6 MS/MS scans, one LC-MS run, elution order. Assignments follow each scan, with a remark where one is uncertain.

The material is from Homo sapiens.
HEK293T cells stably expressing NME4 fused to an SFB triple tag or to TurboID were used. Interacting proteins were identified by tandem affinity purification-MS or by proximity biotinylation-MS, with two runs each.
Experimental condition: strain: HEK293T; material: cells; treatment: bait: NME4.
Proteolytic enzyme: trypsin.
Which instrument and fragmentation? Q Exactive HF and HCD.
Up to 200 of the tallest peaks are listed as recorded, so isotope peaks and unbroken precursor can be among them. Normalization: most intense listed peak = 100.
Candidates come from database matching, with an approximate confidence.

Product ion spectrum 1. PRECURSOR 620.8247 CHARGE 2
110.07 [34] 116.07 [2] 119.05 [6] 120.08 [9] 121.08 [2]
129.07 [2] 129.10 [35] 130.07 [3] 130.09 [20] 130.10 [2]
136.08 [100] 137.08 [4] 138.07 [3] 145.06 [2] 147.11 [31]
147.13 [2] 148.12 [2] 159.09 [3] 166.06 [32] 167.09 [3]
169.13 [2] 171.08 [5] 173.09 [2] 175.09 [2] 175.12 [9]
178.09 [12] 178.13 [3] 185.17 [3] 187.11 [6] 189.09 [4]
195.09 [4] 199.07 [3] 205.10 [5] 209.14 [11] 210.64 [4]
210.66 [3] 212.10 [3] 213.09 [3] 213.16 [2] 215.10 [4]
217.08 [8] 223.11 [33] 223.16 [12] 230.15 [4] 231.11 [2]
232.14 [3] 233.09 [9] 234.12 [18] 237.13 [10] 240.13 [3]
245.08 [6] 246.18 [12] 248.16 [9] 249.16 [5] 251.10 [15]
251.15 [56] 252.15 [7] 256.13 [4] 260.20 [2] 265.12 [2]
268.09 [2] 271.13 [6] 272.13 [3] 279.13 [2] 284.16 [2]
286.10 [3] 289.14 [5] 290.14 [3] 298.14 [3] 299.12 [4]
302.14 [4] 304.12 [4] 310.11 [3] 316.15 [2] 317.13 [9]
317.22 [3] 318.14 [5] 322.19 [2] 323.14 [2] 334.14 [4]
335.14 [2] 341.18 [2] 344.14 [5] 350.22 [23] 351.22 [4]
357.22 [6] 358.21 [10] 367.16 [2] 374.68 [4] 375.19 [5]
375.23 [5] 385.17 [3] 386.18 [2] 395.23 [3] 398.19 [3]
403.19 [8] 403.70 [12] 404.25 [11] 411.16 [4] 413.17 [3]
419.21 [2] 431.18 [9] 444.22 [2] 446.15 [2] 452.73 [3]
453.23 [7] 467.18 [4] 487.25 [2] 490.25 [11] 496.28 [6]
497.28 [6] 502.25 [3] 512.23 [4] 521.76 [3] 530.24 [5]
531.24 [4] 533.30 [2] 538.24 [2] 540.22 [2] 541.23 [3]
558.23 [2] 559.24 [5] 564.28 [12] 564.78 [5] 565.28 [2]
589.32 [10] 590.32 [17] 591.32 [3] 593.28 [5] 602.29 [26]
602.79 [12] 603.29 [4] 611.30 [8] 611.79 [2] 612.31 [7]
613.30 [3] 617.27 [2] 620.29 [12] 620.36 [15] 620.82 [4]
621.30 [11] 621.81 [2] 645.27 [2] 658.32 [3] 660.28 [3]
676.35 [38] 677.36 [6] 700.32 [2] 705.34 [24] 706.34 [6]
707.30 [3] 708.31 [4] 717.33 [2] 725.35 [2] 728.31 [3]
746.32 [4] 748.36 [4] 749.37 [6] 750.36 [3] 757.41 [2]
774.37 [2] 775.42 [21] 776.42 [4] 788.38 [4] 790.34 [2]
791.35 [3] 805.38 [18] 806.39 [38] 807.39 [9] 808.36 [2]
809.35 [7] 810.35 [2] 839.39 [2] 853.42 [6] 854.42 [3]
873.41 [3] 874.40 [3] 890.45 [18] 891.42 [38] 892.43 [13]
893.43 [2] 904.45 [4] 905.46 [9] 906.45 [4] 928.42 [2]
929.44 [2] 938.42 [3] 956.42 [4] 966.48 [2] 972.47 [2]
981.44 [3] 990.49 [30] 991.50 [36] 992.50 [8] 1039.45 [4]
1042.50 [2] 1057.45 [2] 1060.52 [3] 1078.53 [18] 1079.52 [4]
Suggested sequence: IHVWN[Deamidated]GESGIK
P(correct): 90%
Peak annotations:
y1	147.11
y2	260.20
y3	317.22
y4	404.25
y5	533.30
y6	590.32
y7	705.34
y8	891.42
y9	990.49
y10++	564.28
b2	251.15
b3	350.22
b9	981.44
y1-H2O	129.10
y1-NH3	130.09
y8-H2O	873.41
y8-NH3	874.40
y9-H2O	972.47
a2	223.16
parent++	620.82
internal-HVWN[Deamidated]	538.24
imm H	110.07
imm W	159.09
y1-H2O M+1	130.10
y1 M+1	148.12
b2 M+1	252.15
b3 M+1	351.22
y10++ M+1	564.78
y10++ M+2	565.28
y6 M+1	591.32
y7 M+1	706.34
y8 M+1	892.43
y8 M+2	893.43
y9 M+1	991.50
y9 M+2	992.50

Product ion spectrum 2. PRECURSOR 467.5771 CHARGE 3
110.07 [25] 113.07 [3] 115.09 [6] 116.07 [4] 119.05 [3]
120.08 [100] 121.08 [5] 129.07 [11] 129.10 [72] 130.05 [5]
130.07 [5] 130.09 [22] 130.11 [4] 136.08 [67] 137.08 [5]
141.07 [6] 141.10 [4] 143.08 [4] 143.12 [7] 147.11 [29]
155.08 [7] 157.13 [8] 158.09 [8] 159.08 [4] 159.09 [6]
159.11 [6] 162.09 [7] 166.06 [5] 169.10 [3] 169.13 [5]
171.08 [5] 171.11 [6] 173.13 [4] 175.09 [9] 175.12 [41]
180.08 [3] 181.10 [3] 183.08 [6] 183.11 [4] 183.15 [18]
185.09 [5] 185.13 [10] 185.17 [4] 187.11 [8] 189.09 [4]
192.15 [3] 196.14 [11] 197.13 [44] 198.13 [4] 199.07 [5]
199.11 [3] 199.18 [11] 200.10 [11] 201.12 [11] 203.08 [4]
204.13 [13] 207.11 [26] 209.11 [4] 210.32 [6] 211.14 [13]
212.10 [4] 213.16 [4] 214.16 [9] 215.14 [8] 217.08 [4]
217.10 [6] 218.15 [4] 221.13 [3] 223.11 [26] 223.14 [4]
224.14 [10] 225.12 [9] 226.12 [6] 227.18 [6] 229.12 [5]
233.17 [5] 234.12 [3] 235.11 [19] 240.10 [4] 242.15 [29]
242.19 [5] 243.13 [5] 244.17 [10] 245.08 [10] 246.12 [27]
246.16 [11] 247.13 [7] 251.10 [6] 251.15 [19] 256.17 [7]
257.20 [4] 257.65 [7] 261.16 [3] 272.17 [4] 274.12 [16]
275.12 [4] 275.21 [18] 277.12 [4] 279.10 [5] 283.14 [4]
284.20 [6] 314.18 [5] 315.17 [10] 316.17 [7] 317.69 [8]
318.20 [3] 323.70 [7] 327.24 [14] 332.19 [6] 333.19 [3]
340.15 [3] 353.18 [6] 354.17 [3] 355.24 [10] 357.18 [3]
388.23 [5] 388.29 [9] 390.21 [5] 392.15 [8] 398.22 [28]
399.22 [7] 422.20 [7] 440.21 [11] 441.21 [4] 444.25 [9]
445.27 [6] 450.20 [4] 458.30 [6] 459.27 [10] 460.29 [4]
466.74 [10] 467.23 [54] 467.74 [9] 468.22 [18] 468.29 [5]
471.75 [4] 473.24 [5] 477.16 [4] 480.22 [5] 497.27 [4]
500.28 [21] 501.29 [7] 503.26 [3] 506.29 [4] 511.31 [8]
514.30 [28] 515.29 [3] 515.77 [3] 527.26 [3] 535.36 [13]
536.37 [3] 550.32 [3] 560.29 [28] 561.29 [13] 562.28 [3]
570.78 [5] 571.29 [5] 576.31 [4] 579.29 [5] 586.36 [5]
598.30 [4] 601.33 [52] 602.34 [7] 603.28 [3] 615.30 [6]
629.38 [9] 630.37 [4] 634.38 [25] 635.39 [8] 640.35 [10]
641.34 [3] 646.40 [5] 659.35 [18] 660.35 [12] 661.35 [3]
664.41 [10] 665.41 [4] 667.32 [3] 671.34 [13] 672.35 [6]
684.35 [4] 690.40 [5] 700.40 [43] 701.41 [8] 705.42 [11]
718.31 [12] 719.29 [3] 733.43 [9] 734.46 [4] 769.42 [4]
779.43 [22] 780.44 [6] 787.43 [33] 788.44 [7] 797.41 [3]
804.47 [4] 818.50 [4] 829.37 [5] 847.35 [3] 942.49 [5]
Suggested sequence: QLESYDEFIKK via the M+1 peak
P(correct): 99%
Peak annotations:
y1	147.11
y2	275.21
y3	388.29
y4	535.36
y5	664.41
y6	779.43
y7	942.49
y7++	471.75
b2	242.15
y1-H2O	129.10
y1-NH3	130.09
y2-H2O	257.20
y5-H2O++	323.70
y9-H2O++	570.78
b2-H2O	224.14
b2-NH3	225.12
b3-NH3	354.17
b4-H2O	440.21
b5-H2O	603.28
b6-H2O	718.31
b6-NH3	719.29
b7-H2O	847.35
a2	214.16
internal-DEF	392.15
imm F	120.08
imm Y	136.08
imm F M+1	121.08
imm Y M+1	137.08
y5 M+1	665.41
y6 M+1	780.44

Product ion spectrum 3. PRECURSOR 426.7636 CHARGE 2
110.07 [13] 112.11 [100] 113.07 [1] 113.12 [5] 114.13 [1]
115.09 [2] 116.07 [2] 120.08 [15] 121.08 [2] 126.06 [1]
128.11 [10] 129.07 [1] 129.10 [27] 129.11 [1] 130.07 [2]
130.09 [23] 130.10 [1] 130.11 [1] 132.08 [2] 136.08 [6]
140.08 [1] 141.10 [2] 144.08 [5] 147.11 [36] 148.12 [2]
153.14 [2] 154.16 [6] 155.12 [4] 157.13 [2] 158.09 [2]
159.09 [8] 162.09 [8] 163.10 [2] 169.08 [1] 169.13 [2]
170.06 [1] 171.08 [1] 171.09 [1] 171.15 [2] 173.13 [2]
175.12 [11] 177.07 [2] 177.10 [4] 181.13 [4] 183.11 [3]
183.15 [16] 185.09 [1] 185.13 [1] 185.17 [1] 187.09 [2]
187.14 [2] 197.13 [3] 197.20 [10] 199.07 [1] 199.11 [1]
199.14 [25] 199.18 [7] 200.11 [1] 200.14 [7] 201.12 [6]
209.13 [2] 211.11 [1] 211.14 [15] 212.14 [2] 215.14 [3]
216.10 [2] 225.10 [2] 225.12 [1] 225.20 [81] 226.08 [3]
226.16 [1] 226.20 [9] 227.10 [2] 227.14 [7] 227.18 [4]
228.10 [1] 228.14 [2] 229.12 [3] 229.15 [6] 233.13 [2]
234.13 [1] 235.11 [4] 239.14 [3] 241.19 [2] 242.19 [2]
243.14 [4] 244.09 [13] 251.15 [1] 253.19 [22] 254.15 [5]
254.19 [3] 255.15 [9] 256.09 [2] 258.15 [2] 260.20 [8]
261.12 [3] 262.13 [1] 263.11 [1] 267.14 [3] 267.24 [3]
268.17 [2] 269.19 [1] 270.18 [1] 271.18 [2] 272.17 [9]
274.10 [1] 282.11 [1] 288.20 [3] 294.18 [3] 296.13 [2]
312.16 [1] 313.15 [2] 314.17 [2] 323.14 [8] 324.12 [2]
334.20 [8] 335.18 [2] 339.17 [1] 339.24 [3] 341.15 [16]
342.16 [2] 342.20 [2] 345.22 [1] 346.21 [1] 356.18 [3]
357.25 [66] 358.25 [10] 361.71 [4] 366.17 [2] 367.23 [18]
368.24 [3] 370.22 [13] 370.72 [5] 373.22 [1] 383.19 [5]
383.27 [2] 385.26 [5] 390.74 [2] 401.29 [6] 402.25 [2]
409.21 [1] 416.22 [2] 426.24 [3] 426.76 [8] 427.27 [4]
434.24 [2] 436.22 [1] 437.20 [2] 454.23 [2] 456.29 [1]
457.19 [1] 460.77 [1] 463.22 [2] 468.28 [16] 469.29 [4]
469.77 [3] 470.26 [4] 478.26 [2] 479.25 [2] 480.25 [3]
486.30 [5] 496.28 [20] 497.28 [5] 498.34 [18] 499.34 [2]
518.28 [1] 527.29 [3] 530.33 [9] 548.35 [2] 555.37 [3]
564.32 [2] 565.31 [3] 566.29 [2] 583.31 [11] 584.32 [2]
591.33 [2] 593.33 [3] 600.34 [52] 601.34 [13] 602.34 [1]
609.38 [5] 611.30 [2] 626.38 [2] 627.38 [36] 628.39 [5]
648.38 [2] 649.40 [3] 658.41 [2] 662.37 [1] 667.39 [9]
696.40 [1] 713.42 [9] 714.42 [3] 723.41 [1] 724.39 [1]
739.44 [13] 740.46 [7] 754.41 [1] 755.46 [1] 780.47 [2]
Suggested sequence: [Delta:H(2)C(2)]-ILNEPLK
P(correct): 80%
Peak annotations:
y1	147.11
y2	260.20
y3	357.25
y4	486.30
y5	600.34
y6	713.42
b2	253.19
b3	367.23
b4	496.28
b5	593.33
y1-H2O	129.10
y1-NH3	130.09
y2-H2O	242.19
y4-H2O	468.28
y5-NH3	583.31
b4-NH3	479.25
a1	112.11
a2	225.20
a3	339.24
parent++	426.76
internal-PL-CO	183.15
internal-EP-CO	199.11
internal-LN-CO	200.14
internal-PL	211.14
internal-NE-CO	216.10
internal-NE-H2O	226.08
internal-EP	227.10
internal-LN	228.14
internal-NE	244.09
internal-NEP-H2O	323.14
internal-NEP	341.15
internal-LNEP	454.23
a1 M+1	113.12
y1 M+1	148.12
a2 M+1	226.20
b2 M+1	254.19
y3 M+1	358.25
b3 M+1	368.24
y4-H2O M+1	469.29
b4 M+1	497.28
y5-NH3 M+1	584.32
y5 M+1	601.34
y5 M+2	602.34
y6 M+1	714.42

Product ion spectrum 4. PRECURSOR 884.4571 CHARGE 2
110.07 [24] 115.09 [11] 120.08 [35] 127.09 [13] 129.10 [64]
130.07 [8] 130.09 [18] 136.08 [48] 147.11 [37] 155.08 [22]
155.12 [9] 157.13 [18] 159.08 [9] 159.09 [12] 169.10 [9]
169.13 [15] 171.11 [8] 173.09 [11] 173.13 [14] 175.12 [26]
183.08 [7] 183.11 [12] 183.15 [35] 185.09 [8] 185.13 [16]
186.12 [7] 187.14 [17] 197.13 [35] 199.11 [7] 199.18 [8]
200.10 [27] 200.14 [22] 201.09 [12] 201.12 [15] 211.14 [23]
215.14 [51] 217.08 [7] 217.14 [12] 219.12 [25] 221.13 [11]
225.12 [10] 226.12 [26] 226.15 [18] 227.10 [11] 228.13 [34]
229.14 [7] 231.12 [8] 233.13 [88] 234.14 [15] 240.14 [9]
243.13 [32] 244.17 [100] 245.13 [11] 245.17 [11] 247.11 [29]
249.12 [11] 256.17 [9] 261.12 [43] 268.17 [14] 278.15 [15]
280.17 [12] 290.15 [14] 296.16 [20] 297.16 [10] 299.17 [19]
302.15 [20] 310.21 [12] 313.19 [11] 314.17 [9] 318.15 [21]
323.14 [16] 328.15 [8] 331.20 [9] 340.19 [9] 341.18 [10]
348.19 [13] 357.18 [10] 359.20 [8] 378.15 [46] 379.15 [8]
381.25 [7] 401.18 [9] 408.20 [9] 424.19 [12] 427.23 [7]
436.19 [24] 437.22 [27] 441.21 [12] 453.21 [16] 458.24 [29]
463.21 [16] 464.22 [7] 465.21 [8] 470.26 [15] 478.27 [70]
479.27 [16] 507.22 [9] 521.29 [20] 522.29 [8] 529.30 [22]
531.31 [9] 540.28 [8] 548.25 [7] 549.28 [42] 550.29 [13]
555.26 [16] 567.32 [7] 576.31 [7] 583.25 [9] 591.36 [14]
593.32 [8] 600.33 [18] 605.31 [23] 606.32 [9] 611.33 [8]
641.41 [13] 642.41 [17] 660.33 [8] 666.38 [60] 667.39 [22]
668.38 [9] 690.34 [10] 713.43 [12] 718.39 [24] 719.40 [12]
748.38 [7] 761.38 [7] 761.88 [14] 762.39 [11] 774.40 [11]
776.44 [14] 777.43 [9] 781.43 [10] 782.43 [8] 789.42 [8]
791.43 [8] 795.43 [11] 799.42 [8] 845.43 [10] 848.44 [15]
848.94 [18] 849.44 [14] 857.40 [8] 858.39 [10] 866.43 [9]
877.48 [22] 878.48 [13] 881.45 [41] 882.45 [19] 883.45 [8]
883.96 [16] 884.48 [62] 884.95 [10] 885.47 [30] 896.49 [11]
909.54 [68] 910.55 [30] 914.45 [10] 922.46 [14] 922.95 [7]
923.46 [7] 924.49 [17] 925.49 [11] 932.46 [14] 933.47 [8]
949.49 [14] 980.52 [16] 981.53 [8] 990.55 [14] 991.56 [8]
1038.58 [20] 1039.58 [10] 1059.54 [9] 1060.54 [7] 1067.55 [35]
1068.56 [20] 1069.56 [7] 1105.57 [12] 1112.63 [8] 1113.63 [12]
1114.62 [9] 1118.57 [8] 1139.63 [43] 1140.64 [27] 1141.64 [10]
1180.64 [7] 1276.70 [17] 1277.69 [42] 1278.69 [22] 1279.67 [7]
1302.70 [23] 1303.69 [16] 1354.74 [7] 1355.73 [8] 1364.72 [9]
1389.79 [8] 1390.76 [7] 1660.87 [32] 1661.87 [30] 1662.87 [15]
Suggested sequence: M[Oxidation]VMLGTQ[Deamidated]LTGQLPFSK
P(correct): 80%
Lower-ranked matches: M[Oxidation]VMLGTQLTGQLPFSK via the M+1 peak (5%)
Deamidation and a 13C precursor both add about 1 Da.
Peak annotations (first sequence):
y1	147.11
y2	234.14
y4	478.27
y5	591.36
y6	719.40
y7	776.44
y8	877.48
y9	990.55
y12	1277.69
y13	1390.76
b2	247.11
b3	378.15
y1-H2O	129.10
y1-NH3	130.09
b2-CH4SO	183.11
a2	219.12
imm F	120.08
b3 M+1	379.15
y4 M+1	479.27
y8 M+1	878.48
y9 M+1	991.56
y12 M+1	1278.69

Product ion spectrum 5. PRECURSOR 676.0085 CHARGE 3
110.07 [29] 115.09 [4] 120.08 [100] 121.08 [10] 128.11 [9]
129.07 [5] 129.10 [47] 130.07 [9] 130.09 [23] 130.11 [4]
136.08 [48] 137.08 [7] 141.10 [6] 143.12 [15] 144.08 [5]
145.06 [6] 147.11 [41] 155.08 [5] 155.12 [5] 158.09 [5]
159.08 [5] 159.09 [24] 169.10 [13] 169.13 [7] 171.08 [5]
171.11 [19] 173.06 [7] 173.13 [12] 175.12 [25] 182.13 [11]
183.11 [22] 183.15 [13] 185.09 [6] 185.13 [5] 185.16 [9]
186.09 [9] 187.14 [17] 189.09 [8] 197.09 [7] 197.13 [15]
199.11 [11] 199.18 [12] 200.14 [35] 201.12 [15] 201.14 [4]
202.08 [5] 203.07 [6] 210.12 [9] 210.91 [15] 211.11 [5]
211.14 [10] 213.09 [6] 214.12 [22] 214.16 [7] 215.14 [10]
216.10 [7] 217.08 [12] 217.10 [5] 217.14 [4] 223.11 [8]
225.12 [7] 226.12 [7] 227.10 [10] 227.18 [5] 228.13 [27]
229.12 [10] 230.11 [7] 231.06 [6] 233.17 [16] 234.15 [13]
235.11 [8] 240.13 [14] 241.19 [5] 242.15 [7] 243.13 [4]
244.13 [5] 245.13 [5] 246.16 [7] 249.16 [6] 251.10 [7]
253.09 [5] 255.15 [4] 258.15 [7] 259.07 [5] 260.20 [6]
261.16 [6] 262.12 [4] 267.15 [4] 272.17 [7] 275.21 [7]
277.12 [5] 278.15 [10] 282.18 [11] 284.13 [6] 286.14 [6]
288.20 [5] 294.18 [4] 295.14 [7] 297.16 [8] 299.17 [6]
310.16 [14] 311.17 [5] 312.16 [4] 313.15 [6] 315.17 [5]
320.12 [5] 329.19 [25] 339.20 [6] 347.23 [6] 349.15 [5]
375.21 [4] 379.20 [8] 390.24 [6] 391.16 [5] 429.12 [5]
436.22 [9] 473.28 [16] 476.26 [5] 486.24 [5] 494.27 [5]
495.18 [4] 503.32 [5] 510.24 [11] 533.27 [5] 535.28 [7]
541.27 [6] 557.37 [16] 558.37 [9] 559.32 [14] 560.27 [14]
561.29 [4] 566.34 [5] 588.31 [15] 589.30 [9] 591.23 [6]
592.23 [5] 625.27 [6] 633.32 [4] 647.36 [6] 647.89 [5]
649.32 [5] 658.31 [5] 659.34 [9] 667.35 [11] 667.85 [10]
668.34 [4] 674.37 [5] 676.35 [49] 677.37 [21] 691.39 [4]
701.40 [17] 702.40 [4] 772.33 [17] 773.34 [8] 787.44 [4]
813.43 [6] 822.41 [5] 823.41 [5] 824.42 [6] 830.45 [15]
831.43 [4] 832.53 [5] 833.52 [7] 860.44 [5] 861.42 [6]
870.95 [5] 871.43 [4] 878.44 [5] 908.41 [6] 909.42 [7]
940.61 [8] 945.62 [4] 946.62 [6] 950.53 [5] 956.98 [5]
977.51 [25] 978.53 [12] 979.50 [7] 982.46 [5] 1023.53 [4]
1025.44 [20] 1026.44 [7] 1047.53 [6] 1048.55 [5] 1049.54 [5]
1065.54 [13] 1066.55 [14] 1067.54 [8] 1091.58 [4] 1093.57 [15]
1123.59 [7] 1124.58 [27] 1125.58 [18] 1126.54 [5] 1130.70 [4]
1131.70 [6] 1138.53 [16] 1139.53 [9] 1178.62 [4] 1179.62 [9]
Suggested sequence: DGIDDESYGQ[Deamidated]IFKPIISK
P(correct): 30%
Lower-ranked matches: DGIDDESYGQIFKPIISK via the M+1 peak (10%)
Deamidation and a 13C precursor both add about 1 Da.
Peak annotations (first sequence):
y1	147.11
y2	234.15
y3	347.23
y5	557.37
y7	832.53
y8	945.62
y10	1131.70
y10++	566.34
y11++	647.89
y12++	691.39
y14++	813.43
y15++	870.95
b2	173.06
b3	286.14
y1-H2O	129.10
y1-NH3	130.09
a2	145.06
a3	258.15
imm F	120.08
imm Y	136.08
imm F M+1	121.08
y1-H2O M+1	130.11
imm Y M+1	137.08

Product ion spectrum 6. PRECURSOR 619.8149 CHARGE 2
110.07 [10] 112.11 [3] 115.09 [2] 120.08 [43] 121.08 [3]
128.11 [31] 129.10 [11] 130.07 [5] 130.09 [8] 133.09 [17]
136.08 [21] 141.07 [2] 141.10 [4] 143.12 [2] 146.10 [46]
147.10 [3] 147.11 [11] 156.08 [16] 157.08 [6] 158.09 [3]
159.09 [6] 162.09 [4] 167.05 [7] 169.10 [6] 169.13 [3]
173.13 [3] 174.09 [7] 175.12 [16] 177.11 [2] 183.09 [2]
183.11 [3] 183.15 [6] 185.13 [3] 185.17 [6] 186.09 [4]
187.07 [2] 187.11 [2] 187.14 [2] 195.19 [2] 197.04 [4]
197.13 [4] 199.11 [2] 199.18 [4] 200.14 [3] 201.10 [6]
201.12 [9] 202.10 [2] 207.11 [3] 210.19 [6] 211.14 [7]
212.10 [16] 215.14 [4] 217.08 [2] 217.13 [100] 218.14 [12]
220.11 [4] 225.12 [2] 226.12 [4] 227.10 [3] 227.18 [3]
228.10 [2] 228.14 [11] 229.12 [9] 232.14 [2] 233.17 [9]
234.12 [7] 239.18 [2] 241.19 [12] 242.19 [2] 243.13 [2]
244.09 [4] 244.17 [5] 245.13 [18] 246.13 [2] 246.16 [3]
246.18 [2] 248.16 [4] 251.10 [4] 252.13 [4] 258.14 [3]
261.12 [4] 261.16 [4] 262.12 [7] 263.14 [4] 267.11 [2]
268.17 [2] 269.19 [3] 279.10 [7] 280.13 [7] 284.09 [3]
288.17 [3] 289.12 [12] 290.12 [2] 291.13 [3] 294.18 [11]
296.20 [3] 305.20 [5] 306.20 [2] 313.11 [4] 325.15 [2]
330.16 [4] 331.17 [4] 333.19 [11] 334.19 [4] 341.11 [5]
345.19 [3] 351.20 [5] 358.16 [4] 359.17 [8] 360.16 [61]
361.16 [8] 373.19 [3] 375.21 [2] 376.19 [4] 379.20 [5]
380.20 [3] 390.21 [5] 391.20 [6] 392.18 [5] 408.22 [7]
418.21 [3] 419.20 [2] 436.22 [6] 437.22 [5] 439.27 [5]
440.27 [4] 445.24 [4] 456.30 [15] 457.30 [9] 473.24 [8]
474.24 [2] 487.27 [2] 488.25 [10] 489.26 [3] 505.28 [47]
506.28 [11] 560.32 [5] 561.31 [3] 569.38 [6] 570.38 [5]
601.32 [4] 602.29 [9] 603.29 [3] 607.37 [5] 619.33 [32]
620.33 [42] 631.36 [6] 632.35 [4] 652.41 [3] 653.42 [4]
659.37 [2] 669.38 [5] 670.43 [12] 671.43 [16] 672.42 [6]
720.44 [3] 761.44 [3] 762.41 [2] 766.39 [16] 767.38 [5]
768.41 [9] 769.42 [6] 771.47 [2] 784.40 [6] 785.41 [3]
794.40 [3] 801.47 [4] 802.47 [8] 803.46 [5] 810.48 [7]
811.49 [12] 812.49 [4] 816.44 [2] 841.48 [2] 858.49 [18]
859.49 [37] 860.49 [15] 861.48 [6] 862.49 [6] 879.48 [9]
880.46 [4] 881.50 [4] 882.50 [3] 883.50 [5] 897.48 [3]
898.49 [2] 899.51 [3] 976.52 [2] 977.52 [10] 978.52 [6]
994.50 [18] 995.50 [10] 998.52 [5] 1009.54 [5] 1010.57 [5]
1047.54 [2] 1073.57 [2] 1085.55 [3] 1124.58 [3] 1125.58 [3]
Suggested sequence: [Delta:H(2)C(2)]-AFDLFNPNFK
P(correct): 85%
Peak annotations:
y1	147.11
y2	294.18
y3	408.22
y4	505.28
y6	766.39
y7	879.48
y8	994.50
b2	245.13
b3	360.16
b4	473.24
y1-H2O	129.10
y1-NH3	130.09
y3-H2O	390.21
y3-NH3	391.20
y4-H2O	487.27
y4-NH3	488.25
a2	217.13
a4	445.24
internal-FNP	359.17
internal-FDL	376.19
imm F	120.08
imm F M+1	121.08
a2 M+1	218.14
b2 M+1	246.13
b3 M+1	361.16
y4 M+1	506.28
y8 M+1	995.50